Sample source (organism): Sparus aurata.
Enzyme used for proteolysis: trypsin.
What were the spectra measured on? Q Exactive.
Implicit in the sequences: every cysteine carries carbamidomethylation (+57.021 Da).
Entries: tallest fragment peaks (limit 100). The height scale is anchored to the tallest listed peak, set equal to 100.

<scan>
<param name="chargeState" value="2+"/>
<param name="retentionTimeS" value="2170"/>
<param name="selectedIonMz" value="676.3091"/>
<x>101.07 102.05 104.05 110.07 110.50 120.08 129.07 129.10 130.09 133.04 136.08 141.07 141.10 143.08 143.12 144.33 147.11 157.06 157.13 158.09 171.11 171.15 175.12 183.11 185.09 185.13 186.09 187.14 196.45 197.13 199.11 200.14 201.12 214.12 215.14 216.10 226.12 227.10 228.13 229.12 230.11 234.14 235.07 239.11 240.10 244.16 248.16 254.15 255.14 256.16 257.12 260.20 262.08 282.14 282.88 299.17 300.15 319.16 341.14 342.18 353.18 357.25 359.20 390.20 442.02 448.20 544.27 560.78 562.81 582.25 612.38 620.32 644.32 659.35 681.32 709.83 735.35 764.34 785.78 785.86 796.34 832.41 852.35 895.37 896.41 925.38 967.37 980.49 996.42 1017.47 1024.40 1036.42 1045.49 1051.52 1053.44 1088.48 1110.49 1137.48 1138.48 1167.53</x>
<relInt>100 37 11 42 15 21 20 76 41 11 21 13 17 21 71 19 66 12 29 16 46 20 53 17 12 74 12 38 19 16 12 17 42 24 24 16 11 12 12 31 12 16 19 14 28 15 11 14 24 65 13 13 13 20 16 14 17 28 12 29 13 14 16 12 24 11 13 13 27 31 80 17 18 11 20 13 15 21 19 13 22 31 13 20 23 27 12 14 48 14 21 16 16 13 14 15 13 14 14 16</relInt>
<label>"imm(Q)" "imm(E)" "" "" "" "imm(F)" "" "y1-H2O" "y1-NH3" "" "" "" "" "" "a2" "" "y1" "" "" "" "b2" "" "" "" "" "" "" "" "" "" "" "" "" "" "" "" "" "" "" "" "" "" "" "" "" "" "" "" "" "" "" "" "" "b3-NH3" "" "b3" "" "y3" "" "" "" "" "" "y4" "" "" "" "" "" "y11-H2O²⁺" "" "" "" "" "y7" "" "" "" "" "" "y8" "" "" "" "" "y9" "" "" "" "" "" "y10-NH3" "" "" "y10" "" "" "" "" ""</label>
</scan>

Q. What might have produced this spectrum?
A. GLQQEDGSFAGDK
Estimated confidence: 0.99

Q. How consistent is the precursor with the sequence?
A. The m/z calculates to 676.3099, so the error is -1.1 ppm.

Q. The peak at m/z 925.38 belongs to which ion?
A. Ion: y9. m/z: 925.38. Corresponds to the last 9 residues (EDGSFAGDK), charge 1+.

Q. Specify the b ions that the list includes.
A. b2 and b3.